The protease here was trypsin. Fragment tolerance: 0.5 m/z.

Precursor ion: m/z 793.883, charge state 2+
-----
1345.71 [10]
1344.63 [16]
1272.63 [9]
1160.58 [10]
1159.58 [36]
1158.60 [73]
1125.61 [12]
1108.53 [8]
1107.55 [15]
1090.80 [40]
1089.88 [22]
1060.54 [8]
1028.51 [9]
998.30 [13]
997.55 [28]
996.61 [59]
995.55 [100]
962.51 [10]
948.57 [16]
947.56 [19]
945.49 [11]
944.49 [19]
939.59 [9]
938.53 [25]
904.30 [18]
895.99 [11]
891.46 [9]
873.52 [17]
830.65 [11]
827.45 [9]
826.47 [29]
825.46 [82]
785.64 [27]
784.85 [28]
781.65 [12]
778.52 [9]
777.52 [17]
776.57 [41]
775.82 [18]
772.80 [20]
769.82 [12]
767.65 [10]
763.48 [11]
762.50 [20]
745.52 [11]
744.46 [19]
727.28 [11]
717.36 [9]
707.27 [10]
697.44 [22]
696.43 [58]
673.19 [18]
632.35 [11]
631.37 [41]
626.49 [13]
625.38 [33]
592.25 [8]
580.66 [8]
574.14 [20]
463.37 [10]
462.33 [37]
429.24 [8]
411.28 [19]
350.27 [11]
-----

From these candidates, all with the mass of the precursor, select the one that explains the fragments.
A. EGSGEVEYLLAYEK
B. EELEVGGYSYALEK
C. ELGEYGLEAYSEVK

Answer: C
Totals of matched b and y ions: 1 for A, 1 for B and 15 for C.

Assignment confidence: 99%
Matched peaks: 411.28 b4-H2O, 429.24 b4, 462.33 y4, 463.37 y4 13C, 592.25 b5, 625.38 y5, 626.49 y5 13C, 631.37 b6-H2O, 632.35 b6-H2O 13C, 696.43 y6, 697.44 y6 13C, 744.46 b7-H2O, 745.52 b7-H2O 13C, 762.50 b7, 763.48 b7 13C, 784.85 precursor-H2O++, 825.46 y7, 826.47 y7 13C, 873.52 b8-H2O, 891.46 b8, 938.53 y8, 939.59 y8 13C, 944.49 b9-H2O, 945.49 b9-H2O 13C, 962.51 b9, 995.55 y9, 996.61 y9 13C, 1107.55 b10-H2O, 1108.53 b10-H2O 13C, 1125.61 b10, 1158.60 y10, 1159.58 y10 13C, 1344.63 y12, 1345.71 y12 13C